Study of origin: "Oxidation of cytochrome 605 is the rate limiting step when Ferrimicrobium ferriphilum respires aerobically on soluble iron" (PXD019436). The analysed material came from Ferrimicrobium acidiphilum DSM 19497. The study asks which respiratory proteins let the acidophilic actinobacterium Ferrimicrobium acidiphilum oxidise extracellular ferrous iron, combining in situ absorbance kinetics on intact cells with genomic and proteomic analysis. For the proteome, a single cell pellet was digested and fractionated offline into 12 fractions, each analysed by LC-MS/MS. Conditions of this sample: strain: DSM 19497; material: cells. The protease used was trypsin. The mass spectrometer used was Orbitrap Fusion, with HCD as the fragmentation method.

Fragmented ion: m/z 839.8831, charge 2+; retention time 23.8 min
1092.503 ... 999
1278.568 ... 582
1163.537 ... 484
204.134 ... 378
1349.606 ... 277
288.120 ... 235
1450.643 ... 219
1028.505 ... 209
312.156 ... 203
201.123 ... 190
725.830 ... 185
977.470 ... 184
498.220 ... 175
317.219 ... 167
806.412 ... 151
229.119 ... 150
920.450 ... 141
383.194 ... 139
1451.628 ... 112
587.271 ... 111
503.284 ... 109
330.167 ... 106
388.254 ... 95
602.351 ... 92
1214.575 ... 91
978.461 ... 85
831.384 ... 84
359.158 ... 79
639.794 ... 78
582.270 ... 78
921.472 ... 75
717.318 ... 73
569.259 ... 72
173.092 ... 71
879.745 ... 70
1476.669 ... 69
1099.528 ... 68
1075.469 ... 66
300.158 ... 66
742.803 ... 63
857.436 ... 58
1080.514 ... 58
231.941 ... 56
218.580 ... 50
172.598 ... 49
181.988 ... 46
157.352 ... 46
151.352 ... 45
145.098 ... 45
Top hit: EVTADAN(+0.98)GNGM(+15.99)VDAIGK
Chance of being right: 0.80
Alternative assignments: EVTADANGN(+0.98)GM(+15.99)VDAIGK (0.10)
Too few site-determining ions to place the modification firmly.
Source protein: 2-isopropylmalate synthase (leuA1, A0A0D8FWY0)
Organism: Ferrimicrobium acidiphilum
Peak labels (first sequence):
int. TA-28	145.098
int. TA	173.092
a(2)	201.123
y(2)	204.134
b(2)	229.119
int. TAD	288.120
int. DAI	300.158
b(3)-18	312.156
y(3)	317.219
b(3)	330.167
int. TADA	359.158
b(4)-18	383.194
y(4)	388.254
b(5)-18	498.220
y(5)	503.284
b(6)-18	569.259
y(12)(2+)	582.270
b(6)	587.271
y(6)	602.351
y(13)(2+)	639.794
y(15)-17(2+)	717.318
y(15)(2+)	725.830
y(8)	806.412
y(9)	920.450
y(10)	977.470
y(11)-64	1028.505
y(11)-17	1075.469
y(11)	1092.503
y(12)	1163.537
y(13)-64	1214.575
y(13)	1278.568
y(14)	1349.606
y(15)	1450.643